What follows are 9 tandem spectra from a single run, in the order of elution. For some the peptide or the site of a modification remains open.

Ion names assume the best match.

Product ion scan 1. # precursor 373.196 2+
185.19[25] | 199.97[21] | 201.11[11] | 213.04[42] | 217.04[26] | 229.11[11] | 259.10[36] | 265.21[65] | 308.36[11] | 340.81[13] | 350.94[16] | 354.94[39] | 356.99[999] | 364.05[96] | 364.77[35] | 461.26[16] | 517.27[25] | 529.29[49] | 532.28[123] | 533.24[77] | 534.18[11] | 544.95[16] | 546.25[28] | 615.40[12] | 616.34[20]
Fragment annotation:
616.34,y6+
364.05,precursor-H2O++
Call: EAGALER
Match confidence: 0.40
Other candidates: EAGAIER, probability 0.40
Measured neutral mass: 744.377 Da

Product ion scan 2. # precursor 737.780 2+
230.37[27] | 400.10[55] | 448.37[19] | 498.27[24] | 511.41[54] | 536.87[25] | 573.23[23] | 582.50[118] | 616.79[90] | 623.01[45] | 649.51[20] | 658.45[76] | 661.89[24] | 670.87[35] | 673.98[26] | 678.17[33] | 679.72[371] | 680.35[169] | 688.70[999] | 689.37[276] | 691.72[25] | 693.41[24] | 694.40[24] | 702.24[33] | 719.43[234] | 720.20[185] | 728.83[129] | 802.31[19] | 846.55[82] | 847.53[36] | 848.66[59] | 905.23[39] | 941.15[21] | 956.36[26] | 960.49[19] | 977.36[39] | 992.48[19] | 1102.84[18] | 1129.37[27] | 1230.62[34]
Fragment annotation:
658.45,y6+
846.55,y8+
977.36,y9+
582.50,y11++
694.40,y13++
498.27,b5+
230.37,y2-H2O+
511.41,y5-H2O+
960.49,y9-NH3+
616.79,y12-H3PO4++
400.10,b5-H3PO4+
719.43,b8-H3PO4+
905.23,b10-H3PO4+
992.48,b11-H3PO4+
1129.37,b12-H3PO4+
1230.62,b13-H3PO4+
702.24,a7+
688.70,precursor-H3PO4++
728.83,precursor-H2O++
847.53,y8+ iso1
Call: SGS[+79.9663]GEMTSEGSHTK
Match confidence: 0.95
Other candidates: S[+79.9663]GSGEMTSEGSHTK, probability 0.05
Elemental formula: C53H88N17O28PS
Calculated monoisotopic mass: 1473.5443 Da
Measured neutral mass: 1473.545 Da

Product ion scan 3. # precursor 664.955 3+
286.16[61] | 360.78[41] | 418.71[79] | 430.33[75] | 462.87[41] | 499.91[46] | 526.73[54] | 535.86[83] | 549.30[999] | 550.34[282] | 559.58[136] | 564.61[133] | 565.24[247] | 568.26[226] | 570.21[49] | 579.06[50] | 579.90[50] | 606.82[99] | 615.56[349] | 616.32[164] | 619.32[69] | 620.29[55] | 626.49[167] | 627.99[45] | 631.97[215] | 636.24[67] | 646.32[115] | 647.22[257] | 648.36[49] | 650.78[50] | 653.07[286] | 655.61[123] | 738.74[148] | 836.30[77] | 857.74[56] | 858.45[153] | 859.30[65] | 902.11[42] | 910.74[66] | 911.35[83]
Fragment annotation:
836.30,y8+
418.71,y8++
568.26,y11++
911.35,y17++
858.45,b8+
535.86,b10++
859.30,b8+ iso1
Call: TASRPEDTPDSPSGPSS[+79.9663]PK
Match confidence: 0.65
Other candidates: TASRPEDTPDSPSGPS[+79.9663]SPK, probability 0.20
Measured neutral mass: 1991.843 Da

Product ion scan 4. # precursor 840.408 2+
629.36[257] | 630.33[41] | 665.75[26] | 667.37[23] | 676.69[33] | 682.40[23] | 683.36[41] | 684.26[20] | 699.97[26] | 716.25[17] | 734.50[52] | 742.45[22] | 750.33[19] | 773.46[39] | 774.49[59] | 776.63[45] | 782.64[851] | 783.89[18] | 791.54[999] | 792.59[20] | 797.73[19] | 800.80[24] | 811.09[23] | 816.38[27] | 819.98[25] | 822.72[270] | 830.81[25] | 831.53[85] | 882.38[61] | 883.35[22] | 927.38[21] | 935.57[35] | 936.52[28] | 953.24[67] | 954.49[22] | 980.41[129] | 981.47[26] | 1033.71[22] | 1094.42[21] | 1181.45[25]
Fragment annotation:
629.36,y6+
980.41,y9+
1094.42,y10+
1181.45,y11+
882.38,y9-H3PO4+
682.40,b7-H2O+
683.36,b7-NH3+
791.54,precursor-H3PO4++
831.53,precursor-H2O++
630.33,y6+ iso1
684.26,b7-NH3+ iso1
981.47,y9+ iso1
Call: VLTANSNPSS[+79.9663]PSAAKR
Match confidence: 0.65
Other candidates: VLTANSNPS[+79.9663]SPSAAKR, probability 0.20
Measured neutral mass: 1678.801 Da

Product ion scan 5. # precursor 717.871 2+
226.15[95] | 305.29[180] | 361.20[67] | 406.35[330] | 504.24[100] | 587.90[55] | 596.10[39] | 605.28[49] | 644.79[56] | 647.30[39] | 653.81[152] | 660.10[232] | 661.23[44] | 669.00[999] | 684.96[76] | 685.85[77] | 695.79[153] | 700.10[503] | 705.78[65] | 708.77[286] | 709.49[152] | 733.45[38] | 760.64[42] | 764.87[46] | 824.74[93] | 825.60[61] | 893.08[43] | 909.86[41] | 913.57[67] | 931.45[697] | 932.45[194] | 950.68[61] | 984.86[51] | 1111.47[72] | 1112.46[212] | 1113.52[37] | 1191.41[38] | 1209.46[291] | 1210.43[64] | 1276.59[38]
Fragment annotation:
733.45,y7+
931.45,y9+
1112.46,y10+
1209.46,y11+
653.81,y12++
226.15,b2+
504.24,b4+
913.57,y9-H2O+
1111.47,y11-H3PO4+
644.79,y12-H2O++
406.35,b4-H3PO4+
669.00,precursor-H3PO4++
708.77,precursor-H2O++
932.45,y9+ iso1
1113.52,y10+ iso1
1210.43,y11+ iso1
Call: KPPT[+79.9663]PTSVLTTGR
Match confidence: 0.90
Other candidates: nothing close
Elemental formula: C59H104N17O22P
Calculated monoisotopic mass: 1433.7279 Da
Measured neutral mass: 1433.727 Da

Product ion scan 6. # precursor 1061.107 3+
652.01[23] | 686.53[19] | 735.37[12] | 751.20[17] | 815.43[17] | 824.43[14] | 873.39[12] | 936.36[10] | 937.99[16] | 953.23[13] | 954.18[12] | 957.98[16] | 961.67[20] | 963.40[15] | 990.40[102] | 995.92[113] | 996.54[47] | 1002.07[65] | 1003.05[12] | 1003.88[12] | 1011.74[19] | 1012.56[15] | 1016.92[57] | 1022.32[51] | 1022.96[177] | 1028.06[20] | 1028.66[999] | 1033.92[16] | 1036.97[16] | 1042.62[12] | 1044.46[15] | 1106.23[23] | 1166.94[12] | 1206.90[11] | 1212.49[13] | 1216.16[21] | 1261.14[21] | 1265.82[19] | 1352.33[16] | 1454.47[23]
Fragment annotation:
1216.16,y20++
1022.96,y25+++
1454.47,b12+
1261.14,b20++
1002.07,y17-H3PO4++
995.92,b16-H2O++
990.40,y24+++ or y25-H3PO4+++
1028.66,precursor-H3PO4+++
Call: NVRS[+79.9663]DVSDQEEDEES[+79.9663]ERC[+57.0215]PVSINLSK
Match confidence: 0.45
Other candidates: NVRS[+79.9663]DVSDQEEDEESERC[+57.0215]PVSINLS[+79.9663]K, probability 0.15; NVRS[+79.9663]DVSDQEEDEESERC[+57.0215]PVS[+79.9663]INLSK, probability 0.10; NVRSDVS[+79.9663]DQEEDEES[+79.9663]ERC[+57.0215]PVSINLSK, probability 0.10
Measured neutral mass: 3180.299 Da

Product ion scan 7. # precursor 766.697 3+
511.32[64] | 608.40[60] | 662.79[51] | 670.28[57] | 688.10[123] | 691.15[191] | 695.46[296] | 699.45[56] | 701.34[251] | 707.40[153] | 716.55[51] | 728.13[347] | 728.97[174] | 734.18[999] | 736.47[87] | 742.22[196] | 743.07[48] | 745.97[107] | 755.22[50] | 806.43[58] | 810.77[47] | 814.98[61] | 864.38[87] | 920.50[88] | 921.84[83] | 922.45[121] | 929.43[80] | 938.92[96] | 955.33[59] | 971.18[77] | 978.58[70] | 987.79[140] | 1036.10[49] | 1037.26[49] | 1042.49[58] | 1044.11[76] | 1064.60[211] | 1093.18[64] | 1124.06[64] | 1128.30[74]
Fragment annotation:
922.45,y7+
688.10,y11++
814.98,y13++
864.38,y14++
921.84,y15++
978.58,y16++
1042.49,y17++
695.46,y17+++
1093.18,y18++
670.28,b6+
955.33,b16++
929.43,y16-H3PO4++
1044.11,y18-H3PO4++
755.22,b14-H3PO4++
971.18,b17-H3PO4++
734.18,precursor-H3PO4+++
Call: ITKLDVSS[+79.9663]VAS[+79.9663]DTERFELK
Match confidence: 0.35
Other candidates: ITKLDVS[+79.9663]SVAS[+79.9663]DTERFELK, probability 0.35; ITKLDVS[+79.9663]S[+79.9663]VASDTERFELK, probability 0.25
Measured neutral mass: 2297.069 Da

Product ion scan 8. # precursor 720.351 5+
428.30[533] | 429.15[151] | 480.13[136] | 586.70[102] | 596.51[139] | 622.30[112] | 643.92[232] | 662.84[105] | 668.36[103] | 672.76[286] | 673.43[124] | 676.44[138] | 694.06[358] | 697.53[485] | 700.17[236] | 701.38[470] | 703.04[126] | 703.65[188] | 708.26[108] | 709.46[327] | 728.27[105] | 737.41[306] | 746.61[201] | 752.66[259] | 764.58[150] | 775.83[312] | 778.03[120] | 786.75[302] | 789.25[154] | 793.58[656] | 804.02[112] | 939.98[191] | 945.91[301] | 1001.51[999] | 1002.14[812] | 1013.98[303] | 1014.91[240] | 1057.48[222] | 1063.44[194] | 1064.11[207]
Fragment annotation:
428.30,y4+
596.51,y6+
764.58,y8+
786.75,y16++
480.13,b4+
708.26,b6+
1013.98,b17++
1063.44,b18++
709.46,b18+++
1001.51,b27+++ or b28-H3PO4+++
429.15,y4+ iso1
Call: SS[+79.9663]PQLDPLRKS[+79.9663]PTMEQAVQTASAHLPAPAPVGR
Match confidence: 0.50
Other candidates: S[+79.9663]SPQLDPLRKS[+79.9663]PTMEQAVQTASAHLPAPAPVGR, probability 0.20; SS[+79.9663]PQLDPLRKSPT[+79.9663]MEQAVQTASAHLPAPAPVGR, probability 0.10
Measured neutral mass: 3596.719 Da

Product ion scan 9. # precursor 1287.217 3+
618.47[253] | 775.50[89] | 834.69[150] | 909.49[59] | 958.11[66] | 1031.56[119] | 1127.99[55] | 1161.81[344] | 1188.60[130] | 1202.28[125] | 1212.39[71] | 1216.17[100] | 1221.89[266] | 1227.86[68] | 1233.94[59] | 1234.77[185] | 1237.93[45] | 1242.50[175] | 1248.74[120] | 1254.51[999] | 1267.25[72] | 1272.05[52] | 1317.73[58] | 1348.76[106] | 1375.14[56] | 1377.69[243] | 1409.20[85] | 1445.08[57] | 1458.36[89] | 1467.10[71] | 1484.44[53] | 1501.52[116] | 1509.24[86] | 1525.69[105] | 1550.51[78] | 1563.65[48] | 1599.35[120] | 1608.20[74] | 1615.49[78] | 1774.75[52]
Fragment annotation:
909.49,y8+
618.47,y11++
775.50,y15++
958.11,y18++
1031.56,y19++
1188.60,y22++
1375.14,y25++
1458.36,y26++
1484.44,b12+
1550.51,y28-H3PO4++
1608.20,y29-H3PO4++
1501.52,b13-H3PO4+
1234.77,y32+++ or b21++
1599.35,b13+ or y28++
1254.51,precursor-H3PO4+++
Call: SAFKLDS[+79.9663]DS[+79.9663]DEEDAQFFSMASGVPQTPAPEPSRR
Match confidence: 0.45
Other candidates: S[+79.9663]AFKLDSDS[+79.9663]DEEDAQFFSMASGVPQTPAPEPSRR, probability 0.35; S[+79.9663]AFKLDS[+79.9663]DSDEEDAQFFSMASGVPQTPAPEPSRR, probability 0.10
Measured neutral mass: 3858.629 Da

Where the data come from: Organism: Mus musculus. Sample details: run type: fraction series; material: testis; extract: phosphopeptides, SCX-IMAC enrichment; fraction: 9. The enzyme used for digestion was trypsin. MS/MS on LTQ Orbitrap, fragmentation by CID. MS2 resolution: low (0.5 m/z tolerance).